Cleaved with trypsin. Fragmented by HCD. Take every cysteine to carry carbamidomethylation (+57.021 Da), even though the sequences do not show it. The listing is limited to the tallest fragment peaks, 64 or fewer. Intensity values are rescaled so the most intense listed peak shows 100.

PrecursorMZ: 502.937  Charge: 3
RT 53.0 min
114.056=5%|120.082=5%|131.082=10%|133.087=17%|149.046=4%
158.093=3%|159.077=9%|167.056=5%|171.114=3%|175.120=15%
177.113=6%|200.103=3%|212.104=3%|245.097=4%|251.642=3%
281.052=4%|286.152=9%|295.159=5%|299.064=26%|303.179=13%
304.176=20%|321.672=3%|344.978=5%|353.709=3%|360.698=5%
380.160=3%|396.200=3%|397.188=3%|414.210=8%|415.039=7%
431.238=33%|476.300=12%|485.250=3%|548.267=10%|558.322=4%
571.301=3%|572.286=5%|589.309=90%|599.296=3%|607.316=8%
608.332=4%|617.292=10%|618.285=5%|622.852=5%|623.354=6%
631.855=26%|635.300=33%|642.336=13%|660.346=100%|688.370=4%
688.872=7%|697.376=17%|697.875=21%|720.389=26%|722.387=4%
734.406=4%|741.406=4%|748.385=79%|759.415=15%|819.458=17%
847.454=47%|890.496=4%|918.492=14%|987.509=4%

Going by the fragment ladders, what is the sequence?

The precursor sits at m/z 502.937 with charge 3+, so the neutral mass is 1505.789 Da.

y ladder as read from the C-terminus, with water plus a proton (19.018) as the base:
y1 175.120: +156.102 = R
y2 303.179: +128.059 = Q
y3 431.238: +128.059 = Q
y5 589.309: +158.071 = a gap (could be A + S, or G + T, in either order)
y6 660.346: +71.037 = A
y7 759.415: +99.069 = V
From the final y ion to the whole peptide (MH+): 747.38 = unidentified residues

b-ion series, N-terminus onward, starting at 1.007 (a proton):
b1 114.056: +113.049 = A with the terminal +42.01
b2 245.097: +131.041 = M
b4 548.267: +303.170 = a gap (could be F + R, in either order)
b5 635.300: +87.033 = S
b6 748.385: +113.085 = L/I
b7 847.454: +99.069 = V
b8 918.492: +71.038 = A

Sequence with mass gaps: [Acetyl]-AM[303.170]SLVA[158.071]QQR. Any L could be I.

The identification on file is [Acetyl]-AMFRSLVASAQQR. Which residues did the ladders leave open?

303.170 Da is FR, whose residues add up to 303.170.
158.071 Da is SA, whose residues add up to 158.069.
The peptide's calculated mass is 1505.777 Da.

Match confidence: secure
Fragment annotation: b1 114.056; imm F 120.082; int AS-28 131.082; y1-17 158.093; int AS 159.077; int VA 171.114; y1 175.120; int AQ 200.103; b2 245.097; y4(2+) 251.642; y2-17 286.152; y5(2+) 295.159; y2 303.179; y6-18(2+) 321.672; y3-17 414.210; y3 431.238; y4-17 485.250; b4 548.267; y10(2+) 558.322; y5-18 571.301; y5-17 572.286; y5 589.309; b5-18 617.292; y11-18(2+) 622.852; y11-18(2+) isotope 623.354; y11(2+) 631.855; b5 635.300; y6-18 642.336; y6 660.346; y12-18(2+) 688.370; y12(2+) 697.376; y12(2+) isotope 697.875; a6 720.389; y7-18 741.406; b6 748.385; y7 759.415; a7 819.458; b7 847.454; a8 890.496; b8 918.492; b9-18 987.509